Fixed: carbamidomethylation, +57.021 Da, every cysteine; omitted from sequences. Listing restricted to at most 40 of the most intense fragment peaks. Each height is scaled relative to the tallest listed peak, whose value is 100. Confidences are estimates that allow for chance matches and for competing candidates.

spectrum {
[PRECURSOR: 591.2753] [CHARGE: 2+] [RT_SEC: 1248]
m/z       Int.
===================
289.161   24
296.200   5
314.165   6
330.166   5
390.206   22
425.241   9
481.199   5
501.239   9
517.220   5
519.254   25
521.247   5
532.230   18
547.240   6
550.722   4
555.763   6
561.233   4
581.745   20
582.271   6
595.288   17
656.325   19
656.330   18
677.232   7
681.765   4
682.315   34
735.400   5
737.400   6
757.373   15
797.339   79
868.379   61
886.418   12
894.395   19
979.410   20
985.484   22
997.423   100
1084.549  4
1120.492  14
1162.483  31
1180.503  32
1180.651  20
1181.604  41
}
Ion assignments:
* 289.16 = y3
* 314.17 = b3
* 390.21 = y4
* 501.24 = y5-H2O
* 519.25 = y5
* 547.24 = y10-NH3^2+
* 555.76 = y10^2+
* 582.27 = parent-H2O^2+
* 682.32 = y6
* 797.34 = y7
* 868.38 = y8
* 979.41 = y9-H2O
* 997.42 = y9
Proposed peptide: ALEADYETGGR
Posterior probability: 99%
PTMs: none
Monoisotopic mass: 1180.5360 Da
Explained intensity: 52%
Bonds covered: 8 of 10
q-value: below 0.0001
Precursor neutral mass: 1180.536 Da

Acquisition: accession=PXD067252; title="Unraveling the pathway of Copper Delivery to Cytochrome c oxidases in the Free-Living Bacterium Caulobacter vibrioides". The material is from Caulobacter vibrioides NA1000. Sample details: strain: NA1000; material: whole cells. The proteins had been digested by trypsin. MS instrument: timsTOF Pro.